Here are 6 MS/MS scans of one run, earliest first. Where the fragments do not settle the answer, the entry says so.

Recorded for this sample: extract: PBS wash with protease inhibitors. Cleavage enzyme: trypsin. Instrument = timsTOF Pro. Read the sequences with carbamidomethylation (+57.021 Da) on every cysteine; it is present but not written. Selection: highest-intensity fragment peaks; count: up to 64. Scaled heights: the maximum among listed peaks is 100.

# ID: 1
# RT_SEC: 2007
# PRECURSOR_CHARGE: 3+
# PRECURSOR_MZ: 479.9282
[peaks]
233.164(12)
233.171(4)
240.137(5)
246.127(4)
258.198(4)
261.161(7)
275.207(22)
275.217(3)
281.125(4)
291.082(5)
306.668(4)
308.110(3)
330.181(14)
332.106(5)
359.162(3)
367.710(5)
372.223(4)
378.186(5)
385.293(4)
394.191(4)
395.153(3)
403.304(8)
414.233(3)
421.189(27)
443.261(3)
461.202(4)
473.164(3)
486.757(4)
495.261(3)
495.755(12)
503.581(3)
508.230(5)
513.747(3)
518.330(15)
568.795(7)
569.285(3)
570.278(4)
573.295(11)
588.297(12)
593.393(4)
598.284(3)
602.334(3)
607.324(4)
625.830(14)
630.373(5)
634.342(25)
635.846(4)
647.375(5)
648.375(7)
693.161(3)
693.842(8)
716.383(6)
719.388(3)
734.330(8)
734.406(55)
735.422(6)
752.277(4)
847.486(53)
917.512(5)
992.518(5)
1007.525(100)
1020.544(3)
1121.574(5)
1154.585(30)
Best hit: no reliable match

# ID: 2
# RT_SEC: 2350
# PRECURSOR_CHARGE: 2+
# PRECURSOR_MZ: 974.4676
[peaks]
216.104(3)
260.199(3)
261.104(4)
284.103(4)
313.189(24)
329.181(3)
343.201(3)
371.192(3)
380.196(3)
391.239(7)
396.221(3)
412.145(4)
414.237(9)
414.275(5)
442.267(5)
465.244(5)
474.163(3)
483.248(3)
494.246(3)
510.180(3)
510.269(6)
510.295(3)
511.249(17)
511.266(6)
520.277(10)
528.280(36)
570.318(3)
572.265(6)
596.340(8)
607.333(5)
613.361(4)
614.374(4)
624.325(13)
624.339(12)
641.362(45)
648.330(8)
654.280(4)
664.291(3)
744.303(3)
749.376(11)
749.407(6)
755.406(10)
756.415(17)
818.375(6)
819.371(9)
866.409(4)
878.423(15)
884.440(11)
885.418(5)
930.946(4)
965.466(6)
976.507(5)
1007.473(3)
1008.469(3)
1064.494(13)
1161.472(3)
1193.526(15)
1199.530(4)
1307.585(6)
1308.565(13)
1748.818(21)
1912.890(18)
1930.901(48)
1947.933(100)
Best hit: no reliable match

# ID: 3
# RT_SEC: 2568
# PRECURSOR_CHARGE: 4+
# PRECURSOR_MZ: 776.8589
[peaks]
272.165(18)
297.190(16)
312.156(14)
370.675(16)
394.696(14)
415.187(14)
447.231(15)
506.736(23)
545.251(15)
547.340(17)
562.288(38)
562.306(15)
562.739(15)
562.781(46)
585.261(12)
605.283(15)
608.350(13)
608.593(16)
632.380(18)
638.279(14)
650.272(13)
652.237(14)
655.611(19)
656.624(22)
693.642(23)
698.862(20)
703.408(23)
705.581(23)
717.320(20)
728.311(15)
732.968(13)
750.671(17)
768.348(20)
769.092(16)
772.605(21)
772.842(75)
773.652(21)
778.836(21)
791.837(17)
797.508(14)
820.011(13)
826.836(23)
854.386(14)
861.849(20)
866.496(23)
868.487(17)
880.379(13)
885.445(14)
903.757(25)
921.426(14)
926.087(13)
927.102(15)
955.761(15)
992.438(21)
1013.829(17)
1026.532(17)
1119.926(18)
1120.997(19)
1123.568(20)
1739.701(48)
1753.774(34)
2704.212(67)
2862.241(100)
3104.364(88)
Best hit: [+27.9949]-TLSAGSHAEHEGKPYCNNPCYAALFGPK (very weak); else TLS[+27.9949]AGSHAEHEGKPYCNNPCYAALFGPK (very weak)
Peak assignments for the leading candidate: 2862.241 (y26), 2704.212 (y24), 562.288 (y10(2+)), 1753.774 (b16), 693.642 (b19(3+)), 703.408 (y7), 772.605 (prec-NH3(4+)), 1123.568 (y10), 632.380 (y6), 545.251 (b6), 312.156 (b3-H2O), 585.261 (b16(3+))

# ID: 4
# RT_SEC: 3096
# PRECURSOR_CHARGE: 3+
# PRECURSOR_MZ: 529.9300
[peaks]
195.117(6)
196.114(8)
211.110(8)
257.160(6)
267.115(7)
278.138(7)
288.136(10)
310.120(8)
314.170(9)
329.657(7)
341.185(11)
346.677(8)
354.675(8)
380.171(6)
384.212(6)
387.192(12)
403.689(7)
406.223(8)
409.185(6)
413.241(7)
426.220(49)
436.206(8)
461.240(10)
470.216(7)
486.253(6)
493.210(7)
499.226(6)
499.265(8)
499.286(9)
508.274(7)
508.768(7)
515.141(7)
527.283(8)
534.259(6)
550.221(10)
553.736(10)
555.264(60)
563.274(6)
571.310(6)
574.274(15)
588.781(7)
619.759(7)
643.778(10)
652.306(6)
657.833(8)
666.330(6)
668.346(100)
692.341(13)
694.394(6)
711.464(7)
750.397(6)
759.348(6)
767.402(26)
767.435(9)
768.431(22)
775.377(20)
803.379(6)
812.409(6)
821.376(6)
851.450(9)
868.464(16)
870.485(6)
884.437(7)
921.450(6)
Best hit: [+27.9949]-TKEWFTVLEHNR (moderate); else T[+27.9949]KEWFTVLEHNR (very weak)
Peak assignments for the leading candidate: 668.346 (y5), 555.264 (y4), 426.220 (y3), 767.402 (y6), 868.464 (y7), 387.192 (b3), 851.450 (y7-NH3), 499.265 (y8-H2O(2+)), 508.768 (b8-NH3(2+)), 278.138 (y4(2+)), 508.274 (y8(2+)), 803.379 (b6-H2O), 821.376 (b6), 384.212 (y6(2+)), 750.397 (y6-NH3)

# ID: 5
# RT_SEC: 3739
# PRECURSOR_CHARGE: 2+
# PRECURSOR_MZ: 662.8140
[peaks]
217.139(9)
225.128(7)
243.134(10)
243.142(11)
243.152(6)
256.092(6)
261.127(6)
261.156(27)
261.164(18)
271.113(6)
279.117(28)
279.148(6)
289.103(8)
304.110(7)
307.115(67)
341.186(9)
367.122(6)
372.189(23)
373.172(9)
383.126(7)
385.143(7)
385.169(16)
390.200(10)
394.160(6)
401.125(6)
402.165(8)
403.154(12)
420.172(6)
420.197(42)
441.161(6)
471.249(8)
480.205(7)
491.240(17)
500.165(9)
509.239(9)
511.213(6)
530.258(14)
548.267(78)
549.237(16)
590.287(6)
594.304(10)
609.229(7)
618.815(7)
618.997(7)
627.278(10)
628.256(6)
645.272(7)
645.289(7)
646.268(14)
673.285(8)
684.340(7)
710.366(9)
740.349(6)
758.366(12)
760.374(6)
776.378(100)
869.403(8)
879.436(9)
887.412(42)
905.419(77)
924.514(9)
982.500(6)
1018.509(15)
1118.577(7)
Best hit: [+27.9949]-FMIELDGTENK (weak); else [+27.9949]-FMLELDGTENK (weak)
Peak assignments for the leading candidate: 776.378 (y7), 548.267 (y5), 905.419 (y8), 307.115 (b2), 420.197 (b3), 887.412 (y8-H2O), 279.117 (a2), 261.156 (y2), 372.189 (y3-H2O), 491.240 (y4), 549.237 (b4), 1018.509 (y9), 530.258 (y5-H2O), 646.268 (y6-NH3), 758.366 (y7-H2O), 390.200 (y3), 243.134 (internal-IE), 373.172 (y3-NH3), 289.103 (b2-H2O), 645.289 (y6-H2O)

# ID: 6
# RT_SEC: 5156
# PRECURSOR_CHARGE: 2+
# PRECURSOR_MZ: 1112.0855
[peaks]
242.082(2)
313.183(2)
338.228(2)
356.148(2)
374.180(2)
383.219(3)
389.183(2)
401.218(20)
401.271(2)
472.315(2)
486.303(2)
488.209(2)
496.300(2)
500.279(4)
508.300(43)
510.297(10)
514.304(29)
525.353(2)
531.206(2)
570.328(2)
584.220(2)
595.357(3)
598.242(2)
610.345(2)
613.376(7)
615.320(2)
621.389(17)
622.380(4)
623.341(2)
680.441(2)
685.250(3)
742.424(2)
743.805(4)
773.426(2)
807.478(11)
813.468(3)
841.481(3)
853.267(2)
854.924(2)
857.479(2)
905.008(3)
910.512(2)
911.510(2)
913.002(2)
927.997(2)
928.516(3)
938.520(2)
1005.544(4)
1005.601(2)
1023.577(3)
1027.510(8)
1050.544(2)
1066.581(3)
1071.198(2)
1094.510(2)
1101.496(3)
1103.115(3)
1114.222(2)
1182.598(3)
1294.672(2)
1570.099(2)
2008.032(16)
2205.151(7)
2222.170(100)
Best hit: TLWIVLDSIDQMWLPVHR at M+1 (very strong)
Modified residues: none
Elemental formula: C104H160N26O26S
Share of listed intensity explained: 43%
Cleavages seen: 11 of 17
Peak assignments: 508.300 (y4), 514.304 (b4), 401.218 (b3), 621.389 (y5), 2008.032 (y16), 807.478 (y6), 613.376 (b5), 841.481 (b7), 595.357 (b5-H2O), 1066.581 (y8), 928.516 (b8), 1023.577 (b9-H2O), 1294.672 (y10), 938.520 (y7), 911.510 (b8-H2O iso1), 496.300 (b4-H2O), 910.512 (b8-H2O)